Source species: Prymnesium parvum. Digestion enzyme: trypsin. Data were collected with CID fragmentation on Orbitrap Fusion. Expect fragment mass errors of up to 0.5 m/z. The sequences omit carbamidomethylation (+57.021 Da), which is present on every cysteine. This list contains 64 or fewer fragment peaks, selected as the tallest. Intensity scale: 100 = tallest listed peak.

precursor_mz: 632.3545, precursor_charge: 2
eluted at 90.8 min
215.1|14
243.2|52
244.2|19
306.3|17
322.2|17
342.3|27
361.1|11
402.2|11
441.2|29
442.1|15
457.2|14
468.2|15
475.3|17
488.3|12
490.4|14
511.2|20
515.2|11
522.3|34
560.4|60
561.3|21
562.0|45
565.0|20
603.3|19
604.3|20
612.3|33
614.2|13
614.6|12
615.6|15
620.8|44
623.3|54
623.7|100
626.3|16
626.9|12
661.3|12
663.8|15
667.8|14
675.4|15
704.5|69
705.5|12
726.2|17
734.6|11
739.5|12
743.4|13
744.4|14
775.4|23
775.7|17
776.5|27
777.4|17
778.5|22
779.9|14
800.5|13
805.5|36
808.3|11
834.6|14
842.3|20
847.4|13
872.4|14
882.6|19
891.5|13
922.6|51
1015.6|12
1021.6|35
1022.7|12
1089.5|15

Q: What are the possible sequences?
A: LEVFAAPYVVR
Match confidence: almost certain
Could also be: none in contention

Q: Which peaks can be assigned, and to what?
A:
215.1: a2
243.2: b2
342.3: b3
560.4: b5
561.3: b5 M+1
623.7: prec-H2O²⁺
704.5: y6
705.5: y6 M+1
775.4: y7
891.5: b8
922.6: y8
1021.6: y9
1022.7: y9 M+1

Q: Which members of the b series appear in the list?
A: b2, b3, b5 and b8.